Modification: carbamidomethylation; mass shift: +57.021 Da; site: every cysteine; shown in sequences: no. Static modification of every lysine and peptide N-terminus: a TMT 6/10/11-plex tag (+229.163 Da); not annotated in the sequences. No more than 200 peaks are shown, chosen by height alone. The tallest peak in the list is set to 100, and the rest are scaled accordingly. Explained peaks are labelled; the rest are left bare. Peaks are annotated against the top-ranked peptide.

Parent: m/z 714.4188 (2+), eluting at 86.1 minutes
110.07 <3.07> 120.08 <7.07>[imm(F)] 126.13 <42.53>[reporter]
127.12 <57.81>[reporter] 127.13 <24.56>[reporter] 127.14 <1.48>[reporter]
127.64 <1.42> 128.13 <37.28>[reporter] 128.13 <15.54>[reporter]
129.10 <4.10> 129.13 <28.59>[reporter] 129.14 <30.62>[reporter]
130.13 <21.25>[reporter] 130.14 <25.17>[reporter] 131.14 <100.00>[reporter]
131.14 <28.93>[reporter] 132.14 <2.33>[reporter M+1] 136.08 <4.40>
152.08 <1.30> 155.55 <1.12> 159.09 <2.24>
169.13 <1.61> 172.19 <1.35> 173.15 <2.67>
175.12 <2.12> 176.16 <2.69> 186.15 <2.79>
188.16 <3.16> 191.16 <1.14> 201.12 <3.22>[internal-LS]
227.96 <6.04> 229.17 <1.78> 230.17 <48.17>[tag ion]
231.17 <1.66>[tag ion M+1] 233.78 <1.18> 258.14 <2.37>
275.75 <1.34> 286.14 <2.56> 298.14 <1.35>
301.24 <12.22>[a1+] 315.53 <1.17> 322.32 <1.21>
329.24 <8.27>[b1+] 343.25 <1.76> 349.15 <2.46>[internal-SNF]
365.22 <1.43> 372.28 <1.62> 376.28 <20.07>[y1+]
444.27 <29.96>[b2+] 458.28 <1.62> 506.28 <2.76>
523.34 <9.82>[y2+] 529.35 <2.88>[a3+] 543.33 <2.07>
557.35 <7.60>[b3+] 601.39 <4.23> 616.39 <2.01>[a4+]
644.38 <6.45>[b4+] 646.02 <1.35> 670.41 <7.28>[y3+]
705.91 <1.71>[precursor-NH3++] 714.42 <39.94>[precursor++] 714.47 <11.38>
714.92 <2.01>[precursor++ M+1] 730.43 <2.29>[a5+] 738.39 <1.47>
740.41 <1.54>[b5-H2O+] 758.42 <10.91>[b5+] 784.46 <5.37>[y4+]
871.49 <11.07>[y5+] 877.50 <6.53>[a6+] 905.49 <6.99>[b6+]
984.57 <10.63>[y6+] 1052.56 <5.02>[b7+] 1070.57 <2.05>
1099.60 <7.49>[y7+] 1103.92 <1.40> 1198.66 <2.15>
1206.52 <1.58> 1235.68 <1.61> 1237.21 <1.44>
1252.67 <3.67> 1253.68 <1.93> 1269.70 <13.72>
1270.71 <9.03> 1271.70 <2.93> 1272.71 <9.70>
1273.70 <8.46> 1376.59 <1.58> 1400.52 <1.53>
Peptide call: VDLSNFFK [firm, 99%]
Molecular formula: C62[13C]8H108N12[15N]2O17 | Monoisotopic mass: 1426.8226 Da | Mass error: +0.3 ppm | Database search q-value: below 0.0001 | Source protein: Coilin (coil, A1Z7A8) | Location: 8-15 | Precursor neutral mass: 1426.823 Da

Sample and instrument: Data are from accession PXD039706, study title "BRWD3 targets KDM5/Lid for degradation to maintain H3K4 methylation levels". Organism: Drosophila melanogaster. Recorded for this sample: material: embryos; time: 18-24 h after egg laying; extract: anti-HA immunoprecipitation; mixed conditions: BRWD3-HA IP and Oregon-R control IP, 3 replicates each. Peptides were generated by digestion with trypsin. MS instrument: Orbitrap Fusion | fragmentation: HCD.